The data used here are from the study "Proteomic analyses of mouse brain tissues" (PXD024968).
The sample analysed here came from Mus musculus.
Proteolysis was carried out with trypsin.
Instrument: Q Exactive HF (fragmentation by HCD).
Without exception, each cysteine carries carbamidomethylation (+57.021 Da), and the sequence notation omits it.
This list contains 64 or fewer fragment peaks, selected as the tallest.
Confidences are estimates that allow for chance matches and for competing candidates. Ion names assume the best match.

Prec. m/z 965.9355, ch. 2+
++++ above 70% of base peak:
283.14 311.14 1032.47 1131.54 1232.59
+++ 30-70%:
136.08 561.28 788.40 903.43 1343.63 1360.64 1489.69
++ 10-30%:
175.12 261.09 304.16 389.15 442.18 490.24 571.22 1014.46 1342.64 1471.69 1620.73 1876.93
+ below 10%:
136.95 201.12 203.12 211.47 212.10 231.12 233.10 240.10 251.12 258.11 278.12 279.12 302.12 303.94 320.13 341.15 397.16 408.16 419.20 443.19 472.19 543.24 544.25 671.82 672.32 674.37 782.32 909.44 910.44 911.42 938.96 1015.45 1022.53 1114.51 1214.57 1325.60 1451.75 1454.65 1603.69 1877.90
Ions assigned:
175.12 → y1
304.16 → y2
490.24 → y3
561.28 → y4
674.37 → y5
788.40 → y6
903.43 → y7
1032.47 → y8
1131.54 → y9
1232.59 → y10
1360.64 → y11
1489.69 → y12
1620.73 → y13
311.14 → b2
442.18 → b3
571.22 → b4
544.25 → y4-NH3
1014.46 → y8-H2O
1015.45 → y8-NH3
1114.51 → y9-NH3
1214.57 → y10-H2O
1342.64 → y11-H2O
1343.63 → y11-NH3
671.82 → y11-H2O++
672.32 → y11-NH3++
1471.69 → y12-H2O
1603.69 → y13-NH3
782.32 → b6-H2O
283.14 → a2
201.12 → TV internal
233.10 → ME-CO internal
240.10 → EQ-H2O internal
251.12 → FM-CO internal
258.11 → EQ internal
261.09 → ME internal
279.12 → FM internal
389.15 → MEQ internal
408.16 → FME internal
136.08 → Y immonium
Candidate: YFMEQTVEDNLAWER, probability 99%
Monoisotopic mass: 1929.8567 Da
Error: -0.1 ppm
Explained intensity: 88%
Bond coverage: 13 of 14
Protein: Myomesin 2 (Myom2, Q14BI5)
Neutral mass: 1929.856 Da
Residues the ladder does not order: Y1-F2